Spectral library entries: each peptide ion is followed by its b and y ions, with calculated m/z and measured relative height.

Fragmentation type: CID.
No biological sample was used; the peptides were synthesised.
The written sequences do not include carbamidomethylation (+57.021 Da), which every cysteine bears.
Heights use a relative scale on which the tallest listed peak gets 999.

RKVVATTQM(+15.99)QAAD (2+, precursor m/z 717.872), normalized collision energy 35
276.12 20 y(3)
285.20 20 b(2)
384.27 80 b(3)
404.18 30 y(4)
442.77 10 b(8)(2+)
483.34 190 b(4)
516.29 20 b(9)(2+)
551.21 60 y(5)
554.38 190 b(5)
580.32 170 b(10)(2+)
615.83 599 b(11)(2+)
639.82 20 y(12)(2+)
651.35 999 b(12)(2+)
655.42 100 b(6)
679.27 30 y(6)
756.47 40 b(7)
780.32 60 y(7)
881.37 50 y(8)
884.53 140 b(8)
952.40 50 y(9)
1031.57 110 b(9)
1051.47 50 y(10)
1150.54 20 y(11)
1159.63 30 b(10)

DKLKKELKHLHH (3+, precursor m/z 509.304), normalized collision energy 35
156.08 246 y(1)
244.13 61 b(2)
272.14 138 y(4)(2+)
293.14 46 y(2)
336.19 31 y(5)(2+)
357.21 77 b(3)
371.73 61 b(6)(2+)
392.73 430 y(6)(2+)
406.22 108 y(3)
428.27 46 b(7)(2+)
457.25 61 y(7)(2+)
485.31 61 b(4)
492.32 369 b(8)(2+)
521.30 108 y(8)(2+)
543.28 323 y(4)
560.85 61 b(9)(2+)
585.35 200 y(9)(2+)
613.40 61 b(5)
617.39 92 b(10)(2+)
641.89 477 y(10)(2+)
671.37 108 y(5)
685.92 999 b(11)(2+)
742.45 108 b(6)
784.46 15 y(6)
855.53 77 b(7)
913.50 15 y(7)
983.62 46 b(8)

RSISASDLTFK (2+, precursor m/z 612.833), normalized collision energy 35
244.14 40 b(2)
258.15 10 b(5)(2+)
294.18 230 y(2)
312.17 10 y(5)(2+)
355.69 20 y(6)(2+)
357.22 50 b(3)
359.18 20 b(7)(2+)
391.21 20 y(7)(2+)
395.23 140 y(3)
415.72 30 b(8)(2+)
434.72 20 y(8)(2+)
444.26 60 b(4)
466.25 270 b(9)(2+)
491.27 60 y(9)(2+)
508.31 569 y(4)
515.29 50 b(5)
534.78 20 y(10)(2+)
539.78 60 b(10)(2+)
602.33 60 b(6)
623.34 20 y(5)
710.37 20 y(6)
717.35 999 b(7)
781.41 40 y(7)
830.44 250 b(8)
868.44 40 y(8)
931.48 480 b(9)
981.53 40 y(9)
1068.56 70 y(10)
1078.55 310 b(10)

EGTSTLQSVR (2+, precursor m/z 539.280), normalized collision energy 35
175.12 180 y(1)
274.19 160 y(2)
288.12 30 b(3)
361.22 999 y(3)
375.15 20 b(4)
395.72 70 y(7)(2+)
446.25 70 y(8)(2+)
474.76 20 y(9)(2+)
476.20 30 b(5)
489.28 719 y(4)
589.28 40 b(6)
602.36 559 y(5)
703.41 260 y(6)
717.34 70 b(7)
790.44 190 y(7)
804.37 20 b(8)
891.49 30 y(8)
903.44 30 b(9)

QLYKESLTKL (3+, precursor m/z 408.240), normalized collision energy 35
361.24 999 y(3)
474.33 599 y(4)
491.28 999 y(8)(2+)
546.31 400 b(9)(2+)
561.36 200 y(5)

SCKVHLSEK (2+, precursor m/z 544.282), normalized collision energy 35
248.07 325 b(2)
276.16 100 y(2)
363.19 450 y(3)
376.16 175 b(3)
406.71 75 b(7)(2+)
420.75 250 y(7)(2+)
471.23 200 b(8)(2+)
475.23 524 b(4)
476.27 475 y(4)
500.77 250 y(8)(2+)
612.29 325 b(5)
613.33 999 y(5)
712.40 924 y(6)
725.38 450 b(6)
812.41 200 b(7)
840.49 799 y(7)
941.45 425 b(8)

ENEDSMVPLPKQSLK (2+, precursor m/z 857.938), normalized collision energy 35
373.14 10 b(3)
407.26 10 y(7)(2+)
455.79 40 y(8)(2+)
475.29 20 y(4)
488.16 20 b(4)
505.32 20 y(9)(2+)
570.84 20 y(10)(2+)
575.19 20 b(5)
603.38 20 y(5)
614.36 80 y(11)(2+)
620.80 10 b(11)(2+)
671.87 50 y(12)(2+)
684.83 60 b(12)(2+)
700.44 250 y(6)
706.23 60 b(6)
728.34 20 b(13)(2+)
736.39 40 y(13)(2+)
784.88 40 b(14)(2+)
793.42 130 y(14)(2+)
805.30 130 b(7)
813.52 110 y(7)
910.57 999 y(8)
1009.64 170 y(9)
1015.44 40 b(9)
1140.68 50 y(10)
1227.71 60 y(11)
1342.74 10 y(12)
1455.68 10 b(13)
1568.76 40 b(14)

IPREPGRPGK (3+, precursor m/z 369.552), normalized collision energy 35
297.17 20 b(5)(2+)
306.18 190 y(6)(2+)
325.68 10 b(6)(2+)
403.74 20 b(7)(2+)
448.76 30 y(8)(2+)
480.77 50 b(9)(2+)
496.29 80 b(4)
497.28 999 y(9)(2+)

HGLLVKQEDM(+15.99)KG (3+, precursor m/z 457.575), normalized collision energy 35
195.09 100 b(2)
204.13 50 y(2)
308.17 83 b(3)
324.71 17 b(6)(2+)
351.17 682 y(3)
362.15 83 y(6)(2+)
388.74 100 b(7)(2+)
421.26 216 b(4)
426.20 150 y(7)(2+)
466.20 67 y(4)
475.73 33 y(8)(2+)
510.78 999 b(9)(2+)
520.32 716 b(5)
532.28 67 y(9)(2+)
584.29 133 b(10)(2+)
588.82 117 y(10)(2+)
595.24 166 y(5)
617.33 200 y(11)(2+)
648.42 266 b(6)
723.30 117 y(6)
851.39 33 y(7)

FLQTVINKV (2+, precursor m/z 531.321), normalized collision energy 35
246.18 70 y(2)
261.16 350 b(2)
360.22 175 y(3)
389.22 158 b(3)
401.25 158 y(7)(2+)
457.79 35 y(8)(2+)
472.78 999 b(8)(2+)
473.31 789 y(4)
490.27 88 b(4)
572.38 228 y(5)
589.33 245 b(5)
673.42 491 y(6)
702.42 193 b(6)
801.48 946 y(7)
816.46 88 b(7)
944.56 105 b(8)

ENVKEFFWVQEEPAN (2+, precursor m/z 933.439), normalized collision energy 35
301.15 350 y(3)
343.16 10 b(3)
430.19 80 y(4)
471.26 30 b(4)
559.24 70 y(5)
600.30 50 b(5)
654.32 50 b(10)(2+)
687.29 749 y(6)
747.37 260 b(6)
762.36 10 y(12)(2+)
783.37 70 b(12)(2+)
786.36 470 y(7)
811.90 200 y(13)(2+)
831.89 20 b(13)(2+)
867.41 779 b(14)(2+)
868.92 220 y(14)(2+)
894.44 410 b(7)
972.44 529 y(8)
1080.51 430 b(8)
1119.51 190 y(9)
1179.58 999 b(9)
1266.58 50 y(10)
1307.64 200 b(10)
1395.62 30 y(11)
1436.68 180 b(11)
1523.72 30 y(12)
1565.73 659 b(12)
1622.78 10 y(13)